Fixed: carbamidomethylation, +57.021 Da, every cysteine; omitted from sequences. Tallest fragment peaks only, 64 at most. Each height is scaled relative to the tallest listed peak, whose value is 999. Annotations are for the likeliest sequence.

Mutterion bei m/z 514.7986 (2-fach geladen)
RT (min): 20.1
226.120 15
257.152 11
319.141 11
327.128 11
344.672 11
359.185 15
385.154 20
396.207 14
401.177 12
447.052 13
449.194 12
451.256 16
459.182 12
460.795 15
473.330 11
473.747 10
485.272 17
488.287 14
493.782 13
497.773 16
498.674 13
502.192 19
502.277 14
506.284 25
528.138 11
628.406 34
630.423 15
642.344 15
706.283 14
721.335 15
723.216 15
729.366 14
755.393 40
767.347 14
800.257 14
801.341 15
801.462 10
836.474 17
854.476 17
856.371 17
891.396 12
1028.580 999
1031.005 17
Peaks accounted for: 628.406 (y5) | 401.177 (b3) | 755.393 (b6) | 854.476 (b7) | 836.474 (b7-H2O) | 506.284 (parent-NH3^2) | 1028.580 (parent)
Interpretation: REDLQIVR
Estimated probability: 85%
Calculated monoisotopic mass: 1027.5774 Da | Mass error: +5.1 ppm | Bond coverage: 3 of 7 | Source protein: L-threonine dehydratase (ilvA, A0A1J7BTQ6) | Residues: 41-48 | Stretches of unproven order: R1-D3, L4-I6

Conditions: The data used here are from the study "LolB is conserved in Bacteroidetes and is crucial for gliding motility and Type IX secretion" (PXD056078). Species: Flavobacterium johnsoniae. Outer membrane fractions of Flavobacterium johnsoniae wild type and lolA1 or lolB1 deletion strains grown in rich CYE medium were compared by label-free proteomics. The aim was to see which outer membrane proteins and lipoproteins, especially gliding and Type IX secretion components, depend on LolA1 and LolB1. Digestion enzyme: trypsin. Data were collected on timsTOF Pro.